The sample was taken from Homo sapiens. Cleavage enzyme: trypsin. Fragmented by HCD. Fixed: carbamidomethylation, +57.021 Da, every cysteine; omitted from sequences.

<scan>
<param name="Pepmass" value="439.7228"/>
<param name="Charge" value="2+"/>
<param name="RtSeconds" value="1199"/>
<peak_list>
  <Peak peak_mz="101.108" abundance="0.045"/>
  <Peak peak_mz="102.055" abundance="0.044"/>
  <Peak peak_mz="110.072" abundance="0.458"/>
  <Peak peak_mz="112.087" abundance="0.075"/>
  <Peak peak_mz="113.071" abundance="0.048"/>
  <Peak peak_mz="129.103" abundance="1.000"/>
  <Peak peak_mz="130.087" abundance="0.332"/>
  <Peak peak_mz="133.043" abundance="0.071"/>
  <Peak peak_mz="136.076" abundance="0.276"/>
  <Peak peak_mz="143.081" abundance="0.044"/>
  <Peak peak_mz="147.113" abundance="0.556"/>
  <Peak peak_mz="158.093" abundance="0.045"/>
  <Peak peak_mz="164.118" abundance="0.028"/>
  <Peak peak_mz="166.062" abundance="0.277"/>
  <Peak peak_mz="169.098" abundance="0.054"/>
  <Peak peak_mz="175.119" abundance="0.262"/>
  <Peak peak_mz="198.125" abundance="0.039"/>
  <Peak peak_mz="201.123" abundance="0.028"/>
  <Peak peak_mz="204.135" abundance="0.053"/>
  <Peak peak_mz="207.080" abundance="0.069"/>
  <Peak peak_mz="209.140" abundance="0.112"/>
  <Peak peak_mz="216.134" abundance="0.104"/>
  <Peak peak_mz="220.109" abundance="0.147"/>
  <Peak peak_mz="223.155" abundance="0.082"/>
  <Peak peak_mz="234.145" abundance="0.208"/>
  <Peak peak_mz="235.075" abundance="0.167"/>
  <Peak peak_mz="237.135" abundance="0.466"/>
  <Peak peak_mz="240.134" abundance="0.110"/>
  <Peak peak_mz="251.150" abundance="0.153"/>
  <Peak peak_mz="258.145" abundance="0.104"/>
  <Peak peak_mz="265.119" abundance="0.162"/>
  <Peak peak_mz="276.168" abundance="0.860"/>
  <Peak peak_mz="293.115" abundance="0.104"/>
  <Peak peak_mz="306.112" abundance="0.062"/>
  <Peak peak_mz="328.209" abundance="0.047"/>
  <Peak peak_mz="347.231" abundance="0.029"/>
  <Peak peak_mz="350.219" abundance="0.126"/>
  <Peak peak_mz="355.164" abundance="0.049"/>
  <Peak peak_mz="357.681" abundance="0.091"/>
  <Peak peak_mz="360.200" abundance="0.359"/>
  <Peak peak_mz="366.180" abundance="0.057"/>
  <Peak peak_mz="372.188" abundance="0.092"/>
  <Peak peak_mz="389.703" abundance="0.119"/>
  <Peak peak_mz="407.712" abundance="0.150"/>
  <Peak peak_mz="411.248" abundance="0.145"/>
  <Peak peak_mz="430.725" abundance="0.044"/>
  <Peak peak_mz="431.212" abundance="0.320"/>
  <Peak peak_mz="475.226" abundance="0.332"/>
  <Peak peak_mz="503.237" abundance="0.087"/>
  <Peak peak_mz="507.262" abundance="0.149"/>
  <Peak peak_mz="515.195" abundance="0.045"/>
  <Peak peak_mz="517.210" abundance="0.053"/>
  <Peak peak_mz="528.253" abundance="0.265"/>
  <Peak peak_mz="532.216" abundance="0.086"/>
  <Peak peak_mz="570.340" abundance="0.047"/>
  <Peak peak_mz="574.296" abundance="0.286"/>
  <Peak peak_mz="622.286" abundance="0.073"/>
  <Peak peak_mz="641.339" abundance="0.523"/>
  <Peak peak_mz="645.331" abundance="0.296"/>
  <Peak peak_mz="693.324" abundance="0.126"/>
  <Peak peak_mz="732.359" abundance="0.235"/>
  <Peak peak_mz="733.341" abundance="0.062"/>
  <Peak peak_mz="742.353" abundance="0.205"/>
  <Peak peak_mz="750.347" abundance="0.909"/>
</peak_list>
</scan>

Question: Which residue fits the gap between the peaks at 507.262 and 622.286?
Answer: The difference is 115.024, which corresponds to aspartate (D), residue mass 115.027.

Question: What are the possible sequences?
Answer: KGADCLSK
Probability correct: 0.99
Close rivals: none

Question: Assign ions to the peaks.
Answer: 147.113 is y1 +K; 234.145 is y2 +S; 347.231 is y3 +L; 507.262 is y4 +C; 622.286 is y5 +D; 693.324 is y6 +A; 750.347 is y7 +G; 372.188 is b4; 532.216 is b5 +C; 129.103 is y1-H2O; 130.087 is y1-NH3; 216.134 is y2-H2O; 169.098 is b2-NH3; 240.134 is b3-NH3; 355.164 is b4-NH3; 515.195 is b5-NH3; 101.108 is a1; 431.212 is precursor-NH3^2; 133.043 is imm. C(cam)

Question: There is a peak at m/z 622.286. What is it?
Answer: The peak at m/z 622.286 is assigned to y5, which represents the last 5 residues (DCLSK), charge 1+.